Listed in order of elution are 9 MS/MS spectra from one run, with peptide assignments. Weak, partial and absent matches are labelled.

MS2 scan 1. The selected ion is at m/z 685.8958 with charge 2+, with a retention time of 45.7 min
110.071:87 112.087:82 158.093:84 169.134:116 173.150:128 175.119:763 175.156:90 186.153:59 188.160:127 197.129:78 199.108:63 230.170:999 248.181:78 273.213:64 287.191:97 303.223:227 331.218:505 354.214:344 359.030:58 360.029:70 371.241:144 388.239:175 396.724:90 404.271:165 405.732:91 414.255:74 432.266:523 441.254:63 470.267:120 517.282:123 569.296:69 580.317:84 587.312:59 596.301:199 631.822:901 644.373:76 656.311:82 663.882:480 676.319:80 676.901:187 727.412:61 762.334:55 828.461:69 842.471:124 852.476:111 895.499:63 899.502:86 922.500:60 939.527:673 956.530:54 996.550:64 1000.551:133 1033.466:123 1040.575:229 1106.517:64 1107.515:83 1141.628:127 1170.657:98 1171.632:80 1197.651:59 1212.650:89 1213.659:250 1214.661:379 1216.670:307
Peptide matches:
1. [+229.1629]-TTPPTTATPVR 0.99
Formula: C57[13C]4H104N15[15N]O19; Mass error: +0.2 ppm; Precursor neutral mass: 1369.777 Da
Annotation: 230.170 -> whole tag, 175.119 -> y1, 939.527 -> y9, 432.266 -> b2, 331.218 -> b1, 354.214 -> y3-NH3, 1040.575 -> y10, 303.223 -> a1, 404.271 -> a2, 371.241 -> y3, 1000.551 -> b8, 842.471 -> y8, 470.267 -> y9^2, 169.134 -> internal-PV-CO, 899.502 -> b7, 158.093 -> y1-NH3, 112.087 -> imm. R-NH3, 197.129 -> internal-PV, 644.373 -> y6, 414.255 -> b2-H2O, 828.461 -> b6, 569.296 -> internal-PPTTAT, 199.108 -> internal-TP, 727.412 -> b5, 922.500 -> y9-NH3

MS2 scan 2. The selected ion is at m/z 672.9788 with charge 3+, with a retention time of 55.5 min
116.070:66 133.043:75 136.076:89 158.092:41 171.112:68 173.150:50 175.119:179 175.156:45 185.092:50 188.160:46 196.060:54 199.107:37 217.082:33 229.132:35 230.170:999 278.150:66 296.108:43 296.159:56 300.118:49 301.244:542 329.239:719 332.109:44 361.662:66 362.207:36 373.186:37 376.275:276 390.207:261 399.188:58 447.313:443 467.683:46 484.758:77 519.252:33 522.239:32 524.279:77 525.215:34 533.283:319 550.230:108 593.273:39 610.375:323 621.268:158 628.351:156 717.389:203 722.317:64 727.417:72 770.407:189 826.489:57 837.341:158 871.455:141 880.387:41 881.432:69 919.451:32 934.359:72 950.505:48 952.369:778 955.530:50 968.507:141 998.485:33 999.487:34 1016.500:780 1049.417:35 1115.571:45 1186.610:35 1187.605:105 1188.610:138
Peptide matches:
1. [+229.1629]-C[+57.0215]C[+57.0215]ATDDPPTC[+57.0215]YAK[+229.1629] 0.99
Formula: C78[13C]8H135N19[15N]2O28S3; Mass error: -0.5 ppm; Precursor neutral mass: 2015.915 Da
Annotation: 230.170 -> whole tag, 952.369 -> b6, 447.313 -> y2, 610.375 -> y3, 533.283 -> y7^2, 376.275 -> y1, 770.407 -> y4, 837.341 -> b5, 621.268 -> b3, 871.455 -> y5, 968.507 -> y6, 550.230 -> b2, 136.076 -> imm. Y, 524.279 -> y7-H2O^2, 484.758 -> y6^2, 133.043 -> imm. C(cam), 934.359 -> b6-H2O, 171.112 -> internal-PT-CO, 278.150 -> internal-PPT-H2O, 722.317 -> b4, 296.159 -> internal-PPT, 950.505 -> y6-H2O, 332.109 -> internal-TDD, 593.273 -> a3, 199.107 -> internal-PT, 362.207 -> a1, 1049.417 -> b7, 217.082 -> internal-TD, 522.239 -> a2
Likely co-fragmented peptide: [+229.1629]-VPSDVVEGSAR [z=2] - 175.119 -> y1, 390.207 -> y4, 519.252 -> y5, 628.351 -> b4, 717.389 -> y7, 727.417 -> b5, 826.489 -> b6, 919.451 -> y9, 955.530 -> b7, 1016.500 -> y10

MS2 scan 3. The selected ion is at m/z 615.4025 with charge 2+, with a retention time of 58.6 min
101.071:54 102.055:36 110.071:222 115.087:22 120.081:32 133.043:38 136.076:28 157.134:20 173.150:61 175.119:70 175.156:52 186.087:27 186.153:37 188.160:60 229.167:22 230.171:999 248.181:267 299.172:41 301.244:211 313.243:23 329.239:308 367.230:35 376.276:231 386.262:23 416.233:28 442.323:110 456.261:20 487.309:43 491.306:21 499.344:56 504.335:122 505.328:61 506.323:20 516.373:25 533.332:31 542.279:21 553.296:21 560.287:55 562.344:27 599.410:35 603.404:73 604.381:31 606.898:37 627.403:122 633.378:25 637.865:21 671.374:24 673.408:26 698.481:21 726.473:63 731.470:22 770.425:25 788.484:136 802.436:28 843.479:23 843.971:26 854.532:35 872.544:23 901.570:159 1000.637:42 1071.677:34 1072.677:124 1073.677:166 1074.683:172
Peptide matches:
1. [+229.1629]-VLGQVQK[+229.1629] 0.99
Formula: C50[13C]8H102N12[15N]2O14; Mass error: -0.4 ppm; Precursor neutral mass: 1228.790 Da
Annotation: 230.171 -> whole tag, 329.239 -> b1, 376.276 -> y1, 301.244 -> a1, 901.570 -> y6, 788.484 -> y5, 504.335 -> y2, 627.403 -> b4, 442.323 -> b2, 603.404 -> y3, 726.473 -> b5, 499.344 -> b3, 101.071 -> imm. Q, 487.309 -> y2-NH3, 299.172 -> internal-LGQ, 599.410 -> a4, 854.532 -> b6, 698.481 -> a5

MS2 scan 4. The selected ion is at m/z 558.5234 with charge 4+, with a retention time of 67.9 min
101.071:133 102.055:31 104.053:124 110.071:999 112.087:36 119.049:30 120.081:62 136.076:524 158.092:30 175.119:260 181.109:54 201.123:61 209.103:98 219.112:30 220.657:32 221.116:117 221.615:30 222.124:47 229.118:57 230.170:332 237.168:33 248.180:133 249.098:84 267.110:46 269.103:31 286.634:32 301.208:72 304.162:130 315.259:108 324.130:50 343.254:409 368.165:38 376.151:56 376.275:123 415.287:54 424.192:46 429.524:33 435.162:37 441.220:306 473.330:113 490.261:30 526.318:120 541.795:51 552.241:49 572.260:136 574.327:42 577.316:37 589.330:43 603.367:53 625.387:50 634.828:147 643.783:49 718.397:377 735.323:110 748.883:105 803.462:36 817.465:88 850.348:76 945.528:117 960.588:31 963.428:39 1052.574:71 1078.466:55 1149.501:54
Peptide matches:
1. [+229.1629]-LPYDVQHADIDYMHER 0.99
Formula: C96[13C]4H148N25[15N]O30S; Mass error: -1.6 ppm; Precursor neutral mass: 2230.064 Da
Annotation: 110.071 -> imm. H, 136.076 -> imm. Y, 343.254 -> b1, 718.397 -> b4, 230.170 -> whole tag, 441.220 -> y3, 175.119 -> y1, 634.828 -> b9^2, 572.260 -> y4, 101.071 -> imm. Q, 304.162 -> y2, 104.053 -> imm. M, 221.116 -> y3^2, 945.528 -> b6, 735.323 -> y5, 315.259 -> a1, 748.883 -> b11^2, 209.103 -> internal-HA, 817.465 -> b5, 249.098 -> internal-HE-H2O, 850.348 -> y6, 201.123 -> internal-DI-CO, 229.118 -> internal-DI, 376.151 -> internal-PYD, 1078.466 -> y8, 1149.501 -> y9, 181.109 -> internal-HA-CO, 603.367 -> b3, 541.795 -> b7^2, 324.130 -> internal-HAD, 643.783 -> y10^2, 424.192 -> y3-NH3, 267.110 -> internal-HE, 963.428 -> y7, 368.165 -> y5^2, 577.316 -> b8^2, 112.087 -> imm. R-NH3, 429.524 -> y10^3, 286.634 -> y4^2, 102.055 -> imm. E, 158.092 -> y1-NH3

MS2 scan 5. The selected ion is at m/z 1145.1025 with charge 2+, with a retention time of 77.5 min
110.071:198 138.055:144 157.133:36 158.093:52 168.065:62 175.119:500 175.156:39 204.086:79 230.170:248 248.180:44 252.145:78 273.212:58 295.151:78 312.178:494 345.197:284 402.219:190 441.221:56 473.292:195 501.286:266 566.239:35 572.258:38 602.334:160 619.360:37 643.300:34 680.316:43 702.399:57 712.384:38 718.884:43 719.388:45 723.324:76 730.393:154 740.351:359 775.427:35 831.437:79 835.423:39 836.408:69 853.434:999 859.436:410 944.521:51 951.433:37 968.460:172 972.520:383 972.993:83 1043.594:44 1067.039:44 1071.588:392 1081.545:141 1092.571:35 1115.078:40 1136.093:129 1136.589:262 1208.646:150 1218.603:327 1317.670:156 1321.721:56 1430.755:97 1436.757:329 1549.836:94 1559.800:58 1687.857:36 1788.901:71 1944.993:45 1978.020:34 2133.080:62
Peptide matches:
1. [+229.1629]-DGVTQELVHLDLPAMEHR 0.99
Formula: C96[13C]4H162N27[15N]O31S; Mass error: +5.2 ppm; Precursor neutral mass: 2288.190 Da
Annotation: 853.434 -> y7, 175.119 -> y1, 312.178 -> y2, 859.436 -> b6, 1071.588 -> b8, 972.520 -> b7, 740.351 -> y6, 1436.757 -> b11, 1218.603 -> y10, 345.197 -> b1, 501.286 -> b3, 1136.589 -> precursor-NH3^2, 230.170 -> whole tag, 110.071 -> imm. H, 473.292 -> a3, 402.219 -> b2, 968.460 -> y8, 602.334 -> b4, 1317.670 -> y11, 730.393 -> b5, 1208.646 -> b9, 1081.545 -> y9, 1136.093 -> precursor-H2O^2, 1430.755 -> y12, 1549.836 -> b12, 972.993 -> y17^2, 831.437 -> a6, 295.151 -> y2-NH3, 723.324 -> y6-NH3, 1788.901 -> y15, 836.408 -> y7-NH3, 1559.800 -> y13, 702.399 -> a5, 441.221 -> y3, 1321.721 -> b10, 158.093 -> y1-NH3, 944.521 -> a7, 719.388 -> b11^2 isotope, 1944.993 -> y17, 1043.594 -> a8, 718.884 -> b11^2, 835.423 -> y7-H2O, 572.258 -> y4, 712.384 -> b5-H2O, 951.433 -> y8-NH3, 1687.857 -> y14, 775.427 -> b12^2, 566.239 -> internal-PAMEH, 643.300 -> y5, 1978.020 -> b16

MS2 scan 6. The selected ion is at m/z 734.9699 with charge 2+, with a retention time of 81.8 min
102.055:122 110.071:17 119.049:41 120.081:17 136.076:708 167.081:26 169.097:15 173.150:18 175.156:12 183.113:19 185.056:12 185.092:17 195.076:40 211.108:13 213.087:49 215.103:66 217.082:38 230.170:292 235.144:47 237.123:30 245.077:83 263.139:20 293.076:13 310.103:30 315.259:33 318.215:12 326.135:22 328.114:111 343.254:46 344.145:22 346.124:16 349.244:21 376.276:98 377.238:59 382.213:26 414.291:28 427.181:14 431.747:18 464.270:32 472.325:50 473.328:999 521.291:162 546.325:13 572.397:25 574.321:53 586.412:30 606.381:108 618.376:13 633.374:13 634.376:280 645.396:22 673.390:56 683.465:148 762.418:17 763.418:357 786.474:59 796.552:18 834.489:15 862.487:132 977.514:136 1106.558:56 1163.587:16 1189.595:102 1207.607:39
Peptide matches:
1. [+229.1629]-IAC[+57.0215]VLPPLK[+229.1629] 0.80
2. [+229.1629]-IAC[+57.0215]VLPLPK[+229.1629] 0.10
Precursor neutral mass: 1467.925 Da
Annotation for the leading candidate: 230.170 -> whole tag, 683.465 -> y4, 376.276 -> y1, 786.474 -> b5, 673.390 -> b4, 574.321 -> b3, 343.254 -> b1, 315.259 -> a1, 586.412 -> y3, 414.291 -> b2, 645.396 -> a4, 796.552 -> y5, 546.325 -> a3

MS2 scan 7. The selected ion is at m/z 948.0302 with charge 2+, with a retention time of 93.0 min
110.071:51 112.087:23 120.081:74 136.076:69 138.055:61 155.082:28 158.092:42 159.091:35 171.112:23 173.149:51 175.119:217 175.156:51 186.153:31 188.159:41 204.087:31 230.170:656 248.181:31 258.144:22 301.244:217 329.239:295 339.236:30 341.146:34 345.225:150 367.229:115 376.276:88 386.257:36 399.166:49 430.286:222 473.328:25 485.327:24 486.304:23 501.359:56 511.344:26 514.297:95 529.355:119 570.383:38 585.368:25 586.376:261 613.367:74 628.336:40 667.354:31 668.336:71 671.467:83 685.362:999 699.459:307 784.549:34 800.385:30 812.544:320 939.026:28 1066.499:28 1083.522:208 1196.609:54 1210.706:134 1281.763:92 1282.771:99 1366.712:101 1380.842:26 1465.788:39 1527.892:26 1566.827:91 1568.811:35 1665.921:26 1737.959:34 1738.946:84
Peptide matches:
1. [+229.1629]-VTVGLLPWDGPGEGLR 0.99
Formula: C84[13C]4H140N21[15N]O24; Mass error: -3.0 ppm; Precursor neutral mass: 1894.046 Da
Annotation: 685.362 -> y7, 230.170 -> whole tag, 812.544 -> b6, 699.459 -> b5, 329.239 -> b1, 586.376 -> b4, 430.286 -> b2, 301.244 -> a1, 175.119 -> y1, 1083.522 -> y10, 345.225 -> y3, 1210.706 -> b9, 529.355 -> b3, 1366.712 -> y13, 1566.827 -> y15, 671.467 -> a5, 668.336 -> y7-NH3, 501.359 -> a3, 1196.609 -> y11, 399.166 -> internal-PWD, 158.092 -> y1-NH3, 628.336 -> y6, 1465.788 -> y14, 159.091 -> imm. W, 341.146 -> internal-GPGE, 784.549 -> a6, 667.354 -> y7-H2O, 800.385 -> y8, 1066.499 -> y10-NH3, 939.026 -> precursor-H2O^2, 155.082 -> internal-GP, 511.344 -> b3-H2O, 112.087 -> imm. R-NH3, 171.112 -> internal-GL, 258.144 -> internal-TVG

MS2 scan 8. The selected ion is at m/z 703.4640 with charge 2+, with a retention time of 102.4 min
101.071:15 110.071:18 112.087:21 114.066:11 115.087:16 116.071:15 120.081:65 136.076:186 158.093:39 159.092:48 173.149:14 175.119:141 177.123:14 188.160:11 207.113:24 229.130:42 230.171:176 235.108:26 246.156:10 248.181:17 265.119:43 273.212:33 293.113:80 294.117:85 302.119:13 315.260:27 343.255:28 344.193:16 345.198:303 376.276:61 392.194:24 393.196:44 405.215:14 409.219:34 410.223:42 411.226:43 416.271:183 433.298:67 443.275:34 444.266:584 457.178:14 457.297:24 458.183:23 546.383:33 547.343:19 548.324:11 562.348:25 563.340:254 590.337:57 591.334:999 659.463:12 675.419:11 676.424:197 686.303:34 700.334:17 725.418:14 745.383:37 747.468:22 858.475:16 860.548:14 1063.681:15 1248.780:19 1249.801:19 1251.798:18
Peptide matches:
1. [+229.1629]-LVAAYILGK[+229.1629] 0.60
2. other 0.40
Precursor neutral mass: 1404.913 Da
Annotation: 136.076 -> imm. Y, 416.271 -> y2-NH3, 230.171 -> whole tag, 433.298 -> y2, 376.276 -> y1, 546.383 -> y3, 343.255 -> b1, 315.260 -> a1, 747.468 -> b5, 1063.681 -> y8, 860.548 -> b6, 659.463 -> y4

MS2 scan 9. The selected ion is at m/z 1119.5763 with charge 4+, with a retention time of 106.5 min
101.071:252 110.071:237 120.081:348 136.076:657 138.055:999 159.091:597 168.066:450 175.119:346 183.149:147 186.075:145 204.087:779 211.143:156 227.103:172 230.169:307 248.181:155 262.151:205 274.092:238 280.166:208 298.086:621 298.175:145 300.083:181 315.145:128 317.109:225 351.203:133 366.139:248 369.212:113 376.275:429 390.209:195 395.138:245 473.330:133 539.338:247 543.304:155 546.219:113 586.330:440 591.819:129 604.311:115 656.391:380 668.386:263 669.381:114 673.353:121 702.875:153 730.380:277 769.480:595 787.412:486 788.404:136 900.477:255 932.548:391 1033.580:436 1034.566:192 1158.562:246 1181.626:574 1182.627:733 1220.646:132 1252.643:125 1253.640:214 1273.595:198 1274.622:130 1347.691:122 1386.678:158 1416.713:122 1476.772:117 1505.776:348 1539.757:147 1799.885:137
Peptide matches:
1. [+229.1629]-QGQIIYTWQGAQSTQDEVAASAILTAQLDEELGGSPVQSR 0.90
Formula: C190[13C]4H309N52[15N]O68; Mass error: +6.8 ppm; Precursor neutral mass: 4474.276 Da
Annotation: 136.076 -> imm. Y, 159.091 -> imm. W, 769.480 -> b5, 787.412 -> y8, 586.330 -> y5, 1033.580 -> b7, 932.548 -> b6, 656.391 -> b4, 175.119 -> y1, 230.169 -> whole tag, 730.380 -> y7, 900.477 -> y9, 101.071 -> imm. Q, 1158.562 -> y11, 262.151 -> y2, 1273.595 -> y12, 390.209 -> y3, 1386.678 -> y13, 543.304 -> b3, 1799.885 -> y17, 673.353 -> y6

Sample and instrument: The sample was prepared from Canis lupus. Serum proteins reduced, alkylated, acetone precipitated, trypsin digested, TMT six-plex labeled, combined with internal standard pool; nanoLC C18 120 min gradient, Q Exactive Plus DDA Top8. Conditions of this sample: material: serum. Protein digestion was performed with trypsin.